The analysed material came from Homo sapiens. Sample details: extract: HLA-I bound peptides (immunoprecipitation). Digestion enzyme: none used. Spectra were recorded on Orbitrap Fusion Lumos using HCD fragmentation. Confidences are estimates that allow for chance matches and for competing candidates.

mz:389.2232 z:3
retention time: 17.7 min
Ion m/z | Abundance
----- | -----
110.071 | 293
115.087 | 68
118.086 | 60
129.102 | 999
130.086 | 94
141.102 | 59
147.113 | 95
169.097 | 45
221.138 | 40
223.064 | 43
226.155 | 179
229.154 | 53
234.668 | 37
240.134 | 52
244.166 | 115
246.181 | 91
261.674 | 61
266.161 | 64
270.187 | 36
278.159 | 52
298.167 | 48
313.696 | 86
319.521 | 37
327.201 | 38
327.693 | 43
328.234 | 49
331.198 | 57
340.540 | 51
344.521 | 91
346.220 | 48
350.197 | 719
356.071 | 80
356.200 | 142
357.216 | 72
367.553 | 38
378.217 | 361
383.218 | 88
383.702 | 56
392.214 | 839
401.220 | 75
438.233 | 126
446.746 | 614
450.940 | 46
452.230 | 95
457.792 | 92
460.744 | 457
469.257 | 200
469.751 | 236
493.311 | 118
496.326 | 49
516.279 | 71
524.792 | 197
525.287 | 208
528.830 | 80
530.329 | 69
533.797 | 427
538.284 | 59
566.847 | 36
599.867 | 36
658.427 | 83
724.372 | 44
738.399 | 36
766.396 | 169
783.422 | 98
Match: RQRNVEHKV
Assignment confidence: 99%
Close rivals: none close
Modified residues: none
Molecular formula: C48H84N20O14
Monoisotopic mass: 1164.6476 Da
Intensity explained: 30%
Cleavages seen: 6 of 8
Order taken from the database: R1-R3
Interpreted peaks: 118.09: y1, 246.18: y2, 221.14: b3++, 278.16: b4++, 327.69: b5++, 783.42: b6, 392.21: b6++, 460.74: b7++, 524.79: b8++, 229.15: y2-NH3, 538.28: b4-NH3, 766.40: b6-NH3, 383.70: b6-NH3++, 452.23: b7-NH3++, 516.28: b8-NH3++, 383.22: precursor-H2O+++, 110.07: imm H